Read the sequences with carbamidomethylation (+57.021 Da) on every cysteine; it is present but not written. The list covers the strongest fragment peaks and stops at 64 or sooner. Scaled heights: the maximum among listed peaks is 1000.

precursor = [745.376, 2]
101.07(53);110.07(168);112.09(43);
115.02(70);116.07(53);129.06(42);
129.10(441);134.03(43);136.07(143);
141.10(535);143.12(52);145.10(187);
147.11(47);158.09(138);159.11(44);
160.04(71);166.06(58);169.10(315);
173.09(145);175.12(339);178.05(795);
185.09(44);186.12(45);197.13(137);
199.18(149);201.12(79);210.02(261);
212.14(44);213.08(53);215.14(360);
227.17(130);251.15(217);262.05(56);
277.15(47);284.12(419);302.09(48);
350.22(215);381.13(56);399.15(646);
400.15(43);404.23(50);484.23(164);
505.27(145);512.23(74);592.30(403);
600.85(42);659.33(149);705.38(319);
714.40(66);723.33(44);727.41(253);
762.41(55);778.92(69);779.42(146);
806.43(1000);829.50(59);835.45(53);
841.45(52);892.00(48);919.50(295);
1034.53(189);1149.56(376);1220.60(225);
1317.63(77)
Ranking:
#1 TAPADDITLSTASAR	near certain
Modified residues: none
Molecular formula: C61H104N18O25
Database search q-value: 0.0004
Protein: FAD-dependent oxidoreductase (SCO5857, O50531)
Position in protein: 351-365
Taxon: Streptomyces coelicolor
Precursor neutral mass: 1488.737 Da
Residues the ladder does not order: T1-A2, A12-A14
Peaks accounted for:
101.07(53) ?;110.07(168) ?;112.09(43) R-NH3 immonium;
115.02(70) ?;116.07(53) ?;129.06(42) ?;
129.10(441) ?;134.03(43) ?;136.07(143) ?;
141.10(535) ?;143.12(52) ?;145.10(187) a2;
147.11(47) ?;158.09(138) y1-NH3;159.11(44) ?;
160.04(71) ?;166.06(58) ?;169.10(315) ?;
173.09(145) b2;175.12(339) y1;178.05(795) ?;
185.09(44) ?;186.12(45) ?;197.13(137) ?;
199.18(149) ?;201.12(79) ?;210.02(261) ?;
212.14(44) ?;213.08(53) ?;215.14(360) ?;
227.17(130) ?;251.15(217) ?;262.05(56) ?;
277.15(47) ?;284.12(419) int. PAD;302.09(48) int. ADD;
350.22(215) ?;381.13(56) ?;399.15(646) int. PADD;
400.15(43) ?;404.23(50) y4;484.23(164) ?;
505.27(145) y5;512.23(74) int. PADDI;592.30(403) y6;
600.85(42) ?;659.33(149) y13++;705.38(319) y7;
714.40(66) ?;723.33(44) ?;727.41(253) ?;
762.41(55) ?;778.92(69) ?;779.42(146) ?;
806.43(1000) y8;829.50(59) ?;835.45(53) ?;
841.45(52) ?;892.00(48) ?;919.50(295) y9;
1034.53(189) y10;1149.56(376) y11;1220.60(225) y12;
1317.63(77) y13

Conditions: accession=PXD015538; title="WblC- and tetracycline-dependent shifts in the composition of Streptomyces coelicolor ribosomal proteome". The sample originates from Streptomyces coelicolor A3(2). YEME cultures treated with 0.25 µg/ml tetracycline for 2 h; 70S ribosomes purified by sucrose gradient, urea denatured, reduced, alkylated, trypsin digested, C18 cleaned; nanoLC C18 100 min gradient, Q Exactive HCD, label-free quantification in MaxQuant. The sample: strain: A3(2); material: 70S ribosome fraction; genotype: wblC deletion mutant; treatment: tetracycline; dose: 0.25 µg/ml; time: 2 h. Peptides were produced with trypsin as the protease. Spectra were recorded on Q Exactive using HCD fragmentation.